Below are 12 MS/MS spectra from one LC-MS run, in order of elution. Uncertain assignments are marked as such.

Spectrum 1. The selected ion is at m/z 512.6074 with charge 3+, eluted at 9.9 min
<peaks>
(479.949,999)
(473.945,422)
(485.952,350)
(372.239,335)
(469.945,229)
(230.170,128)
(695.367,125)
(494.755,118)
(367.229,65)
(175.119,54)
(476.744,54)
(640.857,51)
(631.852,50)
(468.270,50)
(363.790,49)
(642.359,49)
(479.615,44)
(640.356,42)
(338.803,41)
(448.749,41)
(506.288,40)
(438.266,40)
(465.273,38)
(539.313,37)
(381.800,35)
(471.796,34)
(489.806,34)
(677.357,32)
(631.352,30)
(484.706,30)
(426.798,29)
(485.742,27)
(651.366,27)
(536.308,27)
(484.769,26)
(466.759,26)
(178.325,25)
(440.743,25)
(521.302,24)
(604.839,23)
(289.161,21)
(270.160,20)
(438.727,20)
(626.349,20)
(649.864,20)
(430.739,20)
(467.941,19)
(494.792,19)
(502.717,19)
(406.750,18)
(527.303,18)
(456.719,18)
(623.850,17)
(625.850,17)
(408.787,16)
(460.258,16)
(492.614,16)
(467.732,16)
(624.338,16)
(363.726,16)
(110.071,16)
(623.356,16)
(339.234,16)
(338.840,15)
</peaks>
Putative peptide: [+229.1629]-HATSS[+79.9663]PK[+229.1629]NR 0.98
Share of listed intensity explained: 45%
Order taken from the database: P6-K7
Assignments: y1 (175.119); y2 (289.161); y4(2+) (372.239); b1 (367.229); b2 (438.266); b3 (539.313); b3(2+) (270.160); b4 (626.349); y4-NH3(2+) (363.726); y5-H3PO4(2+) (406.750); y8-H3PO4(2+) (536.308); b3-H2O (521.302); b5-H3PO4 (695.367); a1 (339.234); p-H3PO4(3+) (479.949); imm(H) (110.071); whole tag (230.170)

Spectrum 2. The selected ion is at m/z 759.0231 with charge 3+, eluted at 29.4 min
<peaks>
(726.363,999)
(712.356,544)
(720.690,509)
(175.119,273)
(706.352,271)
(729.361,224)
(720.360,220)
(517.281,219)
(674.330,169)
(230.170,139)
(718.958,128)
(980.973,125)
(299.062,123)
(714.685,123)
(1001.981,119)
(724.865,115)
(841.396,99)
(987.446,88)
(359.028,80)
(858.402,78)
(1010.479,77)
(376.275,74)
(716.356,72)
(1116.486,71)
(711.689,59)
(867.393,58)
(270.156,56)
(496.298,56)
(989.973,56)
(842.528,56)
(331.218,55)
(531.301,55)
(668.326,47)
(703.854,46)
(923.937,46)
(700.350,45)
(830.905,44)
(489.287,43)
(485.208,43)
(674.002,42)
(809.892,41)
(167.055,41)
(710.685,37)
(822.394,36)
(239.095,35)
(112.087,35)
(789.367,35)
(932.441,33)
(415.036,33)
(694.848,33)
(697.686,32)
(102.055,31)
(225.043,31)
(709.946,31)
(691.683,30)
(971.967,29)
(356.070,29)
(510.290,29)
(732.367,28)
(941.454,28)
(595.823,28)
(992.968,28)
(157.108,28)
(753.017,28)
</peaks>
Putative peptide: [+229.1629]-TGEPDEEEGTFRSS[+79.9663]IRR 0.50; else [+229.1629]-TGEPDEEEGTFRS[+79.9663]SIRR 0.40; else [+229.1629]-TGEPDEEEGT[+79.9663]FRSSIRR 0.05
The doubt is over which residue is modified.
Assignments for the first candidate: y1 (175.119); b1 (331.218); b3 (517.281); b5 (729.361); b6 (858.402); b7 (987.446); b8 (1116.486); b12(2+) (789.367); y1-H2O (157.108); y9-H3PO4(2+) (531.301); y10-H3PO4(2+) (595.823); y12-H3PO4(2+) (724.865); y14-H3PO4(2+) (830.905); b14-H3PO4(2+) (867.393); b15-H3PO4(2+) (923.937); b16-H3PO4(2+) (1001.981); a3 (489.287); p-H3PO4(3+) (726.363); p-H2O(3+) (753.017); imm(E) (102.055); imm(R-NH3) (112.087); whole tag (230.170)

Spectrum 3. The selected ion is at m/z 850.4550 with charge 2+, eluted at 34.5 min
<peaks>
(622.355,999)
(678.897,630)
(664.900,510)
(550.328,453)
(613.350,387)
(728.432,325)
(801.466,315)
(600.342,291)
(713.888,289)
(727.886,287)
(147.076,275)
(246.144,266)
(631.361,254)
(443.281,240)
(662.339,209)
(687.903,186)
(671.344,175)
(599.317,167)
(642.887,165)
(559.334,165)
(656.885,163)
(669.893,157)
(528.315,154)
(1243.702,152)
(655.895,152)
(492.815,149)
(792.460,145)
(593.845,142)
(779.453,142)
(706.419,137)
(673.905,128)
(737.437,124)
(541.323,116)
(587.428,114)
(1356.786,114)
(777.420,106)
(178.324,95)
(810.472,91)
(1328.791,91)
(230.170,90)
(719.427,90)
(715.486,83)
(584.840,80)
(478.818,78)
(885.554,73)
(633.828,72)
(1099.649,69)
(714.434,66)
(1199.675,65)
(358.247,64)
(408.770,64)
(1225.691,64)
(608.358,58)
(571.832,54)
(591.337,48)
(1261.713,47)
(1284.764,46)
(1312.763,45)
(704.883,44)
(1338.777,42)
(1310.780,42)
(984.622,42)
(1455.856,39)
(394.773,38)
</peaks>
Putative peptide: [+229.1629]-K[+229.1629]QTS[+79.9663]VDSGIVQ 0.95
Share of listed intensity explained: 51%
Order taken from the database: T3-D6, S7-G8
Assignments: y1 (147.076); y2 (246.144); b1 (587.428); b2 (715.486); b6(2+) (599.317); b8(2+) (671.344); b9(2+) (727.886); b10(2+) (777.420); b4-H3PO4 (885.554); b5-H3PO4 (984.622); b5-H3PO4(2+) (492.815); b6-H3PO4 (1099.649); b6-H3PO4(2+) (550.328); b7-H3PO4(2+) (593.845); b7-H2O(2+) (633.828); b8-H3PO4 (1243.702); b8-H3PO4(2+) (622.355); b8-H2O(2+) (662.339); b9-H3PO4 (1356.786); b9-H3PO4(2+) (678.897); b10-H3PO4 (1455.856); b10-H3PO4(2+) (728.432); p-H3PO4(2+) (801.466); whole tag (230.170)

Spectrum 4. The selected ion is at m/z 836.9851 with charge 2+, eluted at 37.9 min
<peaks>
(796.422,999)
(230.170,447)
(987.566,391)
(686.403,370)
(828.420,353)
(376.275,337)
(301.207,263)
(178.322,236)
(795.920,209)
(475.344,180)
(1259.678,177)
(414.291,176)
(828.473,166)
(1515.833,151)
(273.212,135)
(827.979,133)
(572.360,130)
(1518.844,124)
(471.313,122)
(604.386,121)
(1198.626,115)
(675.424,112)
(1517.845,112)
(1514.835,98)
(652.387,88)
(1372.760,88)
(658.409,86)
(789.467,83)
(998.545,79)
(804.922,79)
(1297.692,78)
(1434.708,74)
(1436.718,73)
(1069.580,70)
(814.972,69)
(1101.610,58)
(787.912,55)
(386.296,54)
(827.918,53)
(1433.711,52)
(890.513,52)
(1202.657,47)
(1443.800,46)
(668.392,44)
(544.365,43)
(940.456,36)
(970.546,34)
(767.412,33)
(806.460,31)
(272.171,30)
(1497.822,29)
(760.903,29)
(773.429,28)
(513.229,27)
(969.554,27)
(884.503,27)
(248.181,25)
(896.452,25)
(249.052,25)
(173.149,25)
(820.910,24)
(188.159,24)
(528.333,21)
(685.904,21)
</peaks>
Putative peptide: [+229.1629]-ALGTNPTNAEVK[+229.1629] 0.99
Share of listed intensity explained: 57%
Order taken from the database: none
Assignments: y1 (376.275); y2 (475.344); y3 (604.386); y4 (675.424); y5 (789.467); y6 (890.513); y7 (987.566); y8 (1101.610); y9 (1202.657); y10 (1259.678); y11 (1372.760); b1 (301.207); b2 (414.291); b3 (471.313); b4 (572.360); b5 (686.403); b7 (884.503); b8 (998.545); b9 (1069.580); b10 (1198.626); b11 (1297.692); y7-H2O (969.554); y7-NH3 (970.546); b5-H2O (668.392); a1 (273.212); a2 (386.296); a4 (544.365); a5 (658.409); p-H2O(2+) (827.979); p-NH3(2+) (828.473); internal PTNAE (513.229); whole tag (230.170)

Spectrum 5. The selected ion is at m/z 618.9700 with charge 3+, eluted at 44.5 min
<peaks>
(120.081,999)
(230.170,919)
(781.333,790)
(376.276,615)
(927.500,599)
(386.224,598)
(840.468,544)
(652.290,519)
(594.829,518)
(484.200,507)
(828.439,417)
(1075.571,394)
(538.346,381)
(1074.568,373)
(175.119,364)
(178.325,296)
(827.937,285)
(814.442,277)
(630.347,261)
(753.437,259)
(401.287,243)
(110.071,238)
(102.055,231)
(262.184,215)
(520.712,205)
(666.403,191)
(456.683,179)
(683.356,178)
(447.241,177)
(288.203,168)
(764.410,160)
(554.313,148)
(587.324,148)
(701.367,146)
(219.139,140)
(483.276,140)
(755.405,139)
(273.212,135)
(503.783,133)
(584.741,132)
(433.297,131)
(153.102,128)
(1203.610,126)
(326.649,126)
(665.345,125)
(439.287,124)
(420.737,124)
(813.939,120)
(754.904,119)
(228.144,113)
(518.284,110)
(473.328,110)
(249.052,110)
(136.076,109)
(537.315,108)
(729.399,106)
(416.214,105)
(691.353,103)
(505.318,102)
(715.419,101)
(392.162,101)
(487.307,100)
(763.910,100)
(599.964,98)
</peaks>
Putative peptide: [+229.1629]-SS[+79.9663]PAEFSSSQHLLR 0.85; else [+229.1629]-S[+79.9663]SPAEFSSSQHLLR 0.15
The doubt is over which residue is modified.
Share of listed intensity explained: 56%
Order taken from the database: S1-S2, P3-A4
Assignments for the first candidate: y1 (175.119); y2 (288.203); y3 (401.287); y4 (538.346); y5 (666.403); y6 (753.437); y7 (840.468); y7(2+) (420.737); y8 (927.500); y9 (1074.568); y10 (1203.610); b2 (484.200); b4 (652.290); b5 (781.333); b2-H3PO4 (386.224); b3-H3PO4 (483.276); b4-H3PO4 (554.313); b5-H3PO4 (683.356); imm(E) (102.055); imm(H) (110.071); imm(F) (120.081); whole tag (230.170); y9 13C (1075.571)

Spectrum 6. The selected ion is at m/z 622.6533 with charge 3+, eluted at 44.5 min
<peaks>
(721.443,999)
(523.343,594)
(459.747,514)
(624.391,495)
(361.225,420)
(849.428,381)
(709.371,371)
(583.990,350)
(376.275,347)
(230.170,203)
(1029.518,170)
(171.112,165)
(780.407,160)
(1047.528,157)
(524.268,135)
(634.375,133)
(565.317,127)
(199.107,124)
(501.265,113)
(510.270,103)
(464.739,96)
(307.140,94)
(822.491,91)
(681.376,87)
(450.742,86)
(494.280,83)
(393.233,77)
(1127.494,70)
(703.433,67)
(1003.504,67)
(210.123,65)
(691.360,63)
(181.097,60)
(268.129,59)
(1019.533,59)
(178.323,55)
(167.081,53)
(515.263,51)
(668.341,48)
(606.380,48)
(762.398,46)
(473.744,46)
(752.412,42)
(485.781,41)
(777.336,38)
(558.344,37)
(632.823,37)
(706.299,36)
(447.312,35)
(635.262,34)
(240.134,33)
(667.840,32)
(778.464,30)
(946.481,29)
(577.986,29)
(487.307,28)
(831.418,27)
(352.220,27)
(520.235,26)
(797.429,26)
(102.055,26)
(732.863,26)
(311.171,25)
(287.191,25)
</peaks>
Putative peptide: [+229.1629]-YTAGSAS[+79.9663]PTPTFK[+229.1629] 0.99
Share of listed intensity explained: 65%
Order taken from the database: G4-S5, S7-P8
Assignments: y1 (376.275); y2 (523.343); y3 (624.391); y4 (721.443); y4(2+) (361.225); y5 (822.491); b1 (393.233); b2 (494.280); b3 (565.317); b5 (709.371); b6 (780.407); y3-H2O (606.380); y4-H2O (703.433); y4-H2O(2+) (352.220); b5-H2O (691.360); b6-H2O (762.398); b7-H3PO4 (849.428); b8-H3PO4 (946.481); b9-H3PO4 (1047.528); b9-H2O (1127.494); a5 (681.376); a6 (752.412); internal PT-CO (171.112); internal PT-H2O (181.097); internal PT (199.107); whole tag (230.170)

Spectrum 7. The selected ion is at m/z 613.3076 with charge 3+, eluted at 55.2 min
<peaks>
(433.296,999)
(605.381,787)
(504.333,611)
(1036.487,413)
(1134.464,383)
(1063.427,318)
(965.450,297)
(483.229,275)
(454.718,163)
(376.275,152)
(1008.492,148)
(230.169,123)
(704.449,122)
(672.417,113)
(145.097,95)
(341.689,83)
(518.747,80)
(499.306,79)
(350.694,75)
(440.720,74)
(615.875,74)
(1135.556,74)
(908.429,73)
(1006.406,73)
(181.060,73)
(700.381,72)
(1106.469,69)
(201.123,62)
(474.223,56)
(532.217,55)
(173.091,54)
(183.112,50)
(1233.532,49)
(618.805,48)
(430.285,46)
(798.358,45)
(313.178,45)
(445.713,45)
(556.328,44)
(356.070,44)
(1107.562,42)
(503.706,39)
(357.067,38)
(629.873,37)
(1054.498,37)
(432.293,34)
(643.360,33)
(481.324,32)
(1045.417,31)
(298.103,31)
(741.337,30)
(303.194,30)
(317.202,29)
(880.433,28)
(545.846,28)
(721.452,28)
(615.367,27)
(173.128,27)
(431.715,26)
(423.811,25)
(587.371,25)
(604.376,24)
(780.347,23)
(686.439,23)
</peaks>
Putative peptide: [+229.1629]-T[+79.9663]S[+79.9663]SVLEGASLQK[+229.1629] 0.70
Assignments: y1 (376.275); y2 (504.333); y4 (704.449); b6 (1006.406); b7 (1063.427); b8 (1134.464); y4-H2O (686.439); b6-H3PO4 (908.429); b7-H3PO4 (965.450); b7-H2O (1045.417); b8-H3PO4 (1036.487); a8 (1106.469); whole tag (230.169)

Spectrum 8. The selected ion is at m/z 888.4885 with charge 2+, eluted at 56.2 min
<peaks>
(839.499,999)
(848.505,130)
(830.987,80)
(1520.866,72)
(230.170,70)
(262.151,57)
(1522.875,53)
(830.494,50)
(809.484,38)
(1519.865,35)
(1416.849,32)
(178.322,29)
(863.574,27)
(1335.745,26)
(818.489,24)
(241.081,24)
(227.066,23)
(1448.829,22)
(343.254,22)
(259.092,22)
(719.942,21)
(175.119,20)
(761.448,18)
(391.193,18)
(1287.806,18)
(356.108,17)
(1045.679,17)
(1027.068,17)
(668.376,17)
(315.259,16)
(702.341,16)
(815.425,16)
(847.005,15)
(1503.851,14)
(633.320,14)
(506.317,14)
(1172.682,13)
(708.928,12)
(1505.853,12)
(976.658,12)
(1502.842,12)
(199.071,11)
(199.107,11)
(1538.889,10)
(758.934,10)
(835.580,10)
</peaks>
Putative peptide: [+229.1629]-LYK[+229.1629]LS[+79.9663]LEESR 0.99
Share of listed intensity explained: 67%
Order taken from the database: L6-E7
Assignments: y1 (175.119); y2 (262.151); y3 (391.193); y5 (633.320); b1 (343.254); b2 (506.317); b3 (863.574); b4 (976.658); y6-H3PO4 (702.341); y7-H3PO4 (815.425); y8-H3PO4 (1172.682); y9-H3PO4 (1335.745); y9-H3PO4(2+) (668.376); b5-H3PO4 (1045.679); b7-H3PO4 (1287.806); b8-H3PO4 (1416.849); b8-H3PO4(2+) (708.928); a1 (315.259); a3 (835.580); p-H3PO4(2+) (839.499); internal EE-H2O (241.081); internal EE (259.092); whole tag (230.170)

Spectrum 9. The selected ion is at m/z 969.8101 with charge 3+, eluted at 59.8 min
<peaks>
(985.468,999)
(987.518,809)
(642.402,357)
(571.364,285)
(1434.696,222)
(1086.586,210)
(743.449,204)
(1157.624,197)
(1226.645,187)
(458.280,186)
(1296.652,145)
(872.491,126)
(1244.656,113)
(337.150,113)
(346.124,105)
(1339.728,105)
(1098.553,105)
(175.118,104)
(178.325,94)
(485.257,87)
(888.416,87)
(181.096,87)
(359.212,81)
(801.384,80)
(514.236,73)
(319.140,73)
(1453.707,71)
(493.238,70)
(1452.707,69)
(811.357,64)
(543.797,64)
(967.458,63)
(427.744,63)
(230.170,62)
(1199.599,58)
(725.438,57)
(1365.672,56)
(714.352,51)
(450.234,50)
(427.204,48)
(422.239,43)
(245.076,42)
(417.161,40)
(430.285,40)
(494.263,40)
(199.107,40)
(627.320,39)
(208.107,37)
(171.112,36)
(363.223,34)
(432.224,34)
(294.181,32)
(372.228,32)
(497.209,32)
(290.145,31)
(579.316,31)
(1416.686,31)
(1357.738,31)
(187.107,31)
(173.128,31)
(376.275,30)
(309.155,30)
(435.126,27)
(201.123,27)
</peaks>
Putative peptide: [+229.1629]-EVIATEDVASLSS[+79.9663]PTLPSSSLSHDR 0.95
Share of listed intensity explained: 82%
Order taken from the database: S12-S13
Assignments: y1 (175.118); y2 (290.145); y3 (427.204); y4 (514.236); y5 (627.320); y6 (714.352); y7 (801.384); y8 (888.416); y9 (985.468); y9(2+) (493.238); y10 (1098.553); y11 (1199.599); y12 (1296.652); b1 (359.212); b2 (458.280); b3 (571.364); b4 (642.402); b5 (743.449); b6 (872.491); b7 (987.518); b8 (1086.586); b9 (1157.624); b10 (1244.656); b11 (1357.738); y4-NH3 (497.209); y9-H2O (967.458); y13-H3PO4 (1365.672); y14-H3PO4 (1452.707); b5-H2O (725.438); b10-H2O (1226.645); b11-H2O (1339.728); a2 (430.285); internal VA (171.112); internal SL-CO (173.128); internal PT-H2O (181.096); internal PT (199.107); internal SL (201.123); internal ED (245.076); internal TED (346.124); internal ATED (417.161); whole tag (230.170); y14-H3PO4 13C (1453.707)

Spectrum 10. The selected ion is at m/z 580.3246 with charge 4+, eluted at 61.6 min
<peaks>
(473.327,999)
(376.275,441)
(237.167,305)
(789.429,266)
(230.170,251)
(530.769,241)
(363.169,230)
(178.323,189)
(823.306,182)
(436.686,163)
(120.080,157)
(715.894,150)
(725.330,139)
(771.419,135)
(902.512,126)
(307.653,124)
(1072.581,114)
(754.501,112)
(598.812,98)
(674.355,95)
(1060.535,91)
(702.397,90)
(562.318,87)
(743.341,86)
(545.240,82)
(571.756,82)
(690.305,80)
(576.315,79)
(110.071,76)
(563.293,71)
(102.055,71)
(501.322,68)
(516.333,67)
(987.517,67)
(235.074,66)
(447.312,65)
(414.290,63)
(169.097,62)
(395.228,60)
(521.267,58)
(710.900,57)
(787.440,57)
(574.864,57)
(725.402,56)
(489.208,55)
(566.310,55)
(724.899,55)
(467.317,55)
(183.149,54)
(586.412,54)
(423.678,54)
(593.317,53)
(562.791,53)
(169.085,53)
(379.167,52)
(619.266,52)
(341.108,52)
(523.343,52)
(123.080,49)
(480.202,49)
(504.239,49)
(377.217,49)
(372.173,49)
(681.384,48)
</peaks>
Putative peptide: [+229.1629]-ALSSGGSITS[+79.9663]PPLSPALPK[+229.1629] 0.70; else [+229.1629]-ALSSGGSITSPPLS[+79.9663]PALPK[+229.1629] 0.20; else [+229.1629]-ALSSGGSIT[+79.9663]SPPLSPALPK[+229.1629] 0.05
The doubt is over which residue is modified.
Assignments for the first candidate: y1 (376.275); y2 (473.327); y2(2+) (237.167); y3 (586.412); y5 (754.501); y9(2+) (574.864); b2 (414.290); b3 (501.322); b6 (702.397); b7 (789.429); b8 (902.512); b7-H2O (771.419); b10-H3PO4 (1072.581); internal PPLS (395.228); whole tag (230.170)

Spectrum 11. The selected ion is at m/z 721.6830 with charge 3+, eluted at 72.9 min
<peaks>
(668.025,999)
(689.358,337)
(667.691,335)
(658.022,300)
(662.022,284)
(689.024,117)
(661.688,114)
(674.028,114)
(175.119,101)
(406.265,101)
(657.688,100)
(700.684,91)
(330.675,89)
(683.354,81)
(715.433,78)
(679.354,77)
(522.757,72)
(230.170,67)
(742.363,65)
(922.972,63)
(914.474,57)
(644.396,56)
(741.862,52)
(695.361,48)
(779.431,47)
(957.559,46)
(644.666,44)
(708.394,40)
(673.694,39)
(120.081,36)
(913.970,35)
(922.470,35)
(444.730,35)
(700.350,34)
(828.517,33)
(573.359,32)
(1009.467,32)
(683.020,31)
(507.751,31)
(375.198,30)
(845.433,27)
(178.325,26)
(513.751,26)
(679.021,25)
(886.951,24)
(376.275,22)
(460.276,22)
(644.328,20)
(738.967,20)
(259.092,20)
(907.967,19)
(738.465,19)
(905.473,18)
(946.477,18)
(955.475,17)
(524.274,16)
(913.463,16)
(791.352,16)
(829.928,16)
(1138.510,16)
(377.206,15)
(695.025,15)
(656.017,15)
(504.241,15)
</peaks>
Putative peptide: [+229.1629]-M[+15.9949]FLAALESS[+79.9663]LDREAER 0.55; else [+229.1629]-M[+15.9949]FLAALES[+79.9663]SLDREAER 0.35
The doubt is over which residue is modified.
Assignments for the first candidate: y1 (175.119); y3 (375.198); y4 (504.241); y5(2+) (330.675); y7(2+) (444.730); b1 (377.206); b2 (524.274); b4 (708.394); b5 (779.431); y9-H3PO4(2+) (522.757); b2-CH4SO (460.276); b3-CH4SO (573.359); b4-CH4SO (644.396); b5-CH4SO (715.433); b6-CH4SO (828.517); b7-CH4SO (957.559); p-H3PO4(3+) (689.024); p-CH4SO(3+) (700.350); imm(F) (120.081); whole tag (230.170)

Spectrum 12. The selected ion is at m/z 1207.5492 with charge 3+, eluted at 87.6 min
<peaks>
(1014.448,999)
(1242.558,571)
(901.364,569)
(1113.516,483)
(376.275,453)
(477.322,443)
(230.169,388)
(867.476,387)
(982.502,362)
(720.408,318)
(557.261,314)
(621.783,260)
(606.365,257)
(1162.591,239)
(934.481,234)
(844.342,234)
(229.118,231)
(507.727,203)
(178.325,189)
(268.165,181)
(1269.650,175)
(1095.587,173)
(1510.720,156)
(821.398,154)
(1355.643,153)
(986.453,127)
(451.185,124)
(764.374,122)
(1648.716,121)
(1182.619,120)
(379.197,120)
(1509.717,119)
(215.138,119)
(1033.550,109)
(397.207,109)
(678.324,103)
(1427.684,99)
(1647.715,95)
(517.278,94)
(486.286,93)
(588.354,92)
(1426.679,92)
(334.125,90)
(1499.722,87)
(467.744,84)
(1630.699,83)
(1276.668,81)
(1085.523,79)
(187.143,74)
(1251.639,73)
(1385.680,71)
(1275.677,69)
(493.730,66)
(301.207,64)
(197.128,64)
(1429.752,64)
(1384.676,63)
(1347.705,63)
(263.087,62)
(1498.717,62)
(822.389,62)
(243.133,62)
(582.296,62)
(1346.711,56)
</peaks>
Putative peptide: [+229.1629]-AGQY[+79.9663]DGLVELATIC[+45.9877]ALC[+45.9877]NDSSLDFNETK[+229.1629] 0.99
Share of listed intensity explained: 73%
Order taken from the database: G2-Q3, Y4-D5, T12-L16
Assignments: y1 (376.275); y2 (477.322); y3 (606.365); y4 (720.408); y5 (867.476); y6 (982.502); y7 (1095.587); y8 (1182.619); y9 (1269.650); y10 (1384.676); y11 (1498.717); y12 (1647.715); b1 (301.207); b3 (486.286); b5 (844.342); b6 (901.364); b7 (1014.448); b8 (1113.516); b9 (1242.558); b10 (1355.643); b11 (1426.679); y3-H2O (588.354); y9-H2O (1251.639); y12-NH3 (1630.699); b12-H2O (1509.717); a7 (986.453); a8 (1085.523); internal TI-CO (187.143); internal TI-H2O (197.128); internal TI (215.138); internal VE (229.118); internal EL (243.133); internal IC[+45.9877] (263.087); internal IC[+45.9877]A (334.125); whole tag (230.169); y10 13C (1385.680); b11 13C (1427.684); y11 13C (1499.722); b12-H2O 13C (1510.720); y12 13C (1648.716)

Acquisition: organism=Mus musculus. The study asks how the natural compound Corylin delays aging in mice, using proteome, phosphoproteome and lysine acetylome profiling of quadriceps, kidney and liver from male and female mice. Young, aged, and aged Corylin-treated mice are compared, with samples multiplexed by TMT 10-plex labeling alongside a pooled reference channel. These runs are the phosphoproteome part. Recorded for this sample: strain: C57BL/6J; material: quadriceps muscle; extract: TiO2 phosphopeptide enrichment (acetyl-lysine flow-through); sex: female; mixed groups: young, aged, aged + Corylin, pooled reference. The enzyme used for digestion was trypsin. Spectrometer: Orbitrap Fusion Lumos.